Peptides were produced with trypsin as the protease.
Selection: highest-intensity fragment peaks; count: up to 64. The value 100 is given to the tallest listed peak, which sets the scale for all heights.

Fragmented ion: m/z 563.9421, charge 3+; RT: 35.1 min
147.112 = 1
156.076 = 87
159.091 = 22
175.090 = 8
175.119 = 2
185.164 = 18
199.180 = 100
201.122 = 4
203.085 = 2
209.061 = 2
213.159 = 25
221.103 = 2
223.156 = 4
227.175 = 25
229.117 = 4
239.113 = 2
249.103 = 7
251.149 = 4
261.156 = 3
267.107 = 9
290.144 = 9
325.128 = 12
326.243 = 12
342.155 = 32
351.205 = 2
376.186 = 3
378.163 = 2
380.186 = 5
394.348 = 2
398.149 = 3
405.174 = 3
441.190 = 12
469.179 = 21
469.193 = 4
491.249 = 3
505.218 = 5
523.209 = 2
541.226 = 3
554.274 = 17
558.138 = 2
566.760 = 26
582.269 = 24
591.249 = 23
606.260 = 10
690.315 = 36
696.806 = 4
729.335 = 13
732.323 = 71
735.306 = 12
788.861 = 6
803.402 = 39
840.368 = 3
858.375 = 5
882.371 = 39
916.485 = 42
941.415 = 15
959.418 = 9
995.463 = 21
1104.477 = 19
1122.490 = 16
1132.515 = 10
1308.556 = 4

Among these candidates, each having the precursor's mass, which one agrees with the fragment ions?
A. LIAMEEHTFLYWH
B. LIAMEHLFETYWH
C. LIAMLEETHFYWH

LIAMEHLFETYWH, choice B. b and y ions matched: 9 for A, 13 for B and 7 for C.

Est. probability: 99%
Explained peaks: 156.076 (y1) | 342.155 (y2) | 505.218 (y3) | 606.260 (y4) | 735.306 (y5) | 882.371 (y6) | 995.463 (y7) | 1132.515 (y8) | 566.760 (y8^2) | 696.806 (y10^2) | 732.323 (y11^2) | 788.861 (y12^2) | 227.175 (b2) | 199.180 (a2) | 175.090 (int. AM-CO) | 203.085 (int. AM) | 223.156 (int. HL-CO) | 239.113 (int. EH-CO) | 251.149 (int. HL) | 261.156 (int. LF) | 267.107 (int. EH) | 378.163 (int. FET) | 398.149 (int. MEH) | 491.249 (int. LFET) | 541.226 (int. FETY) | 159.091 (imm W)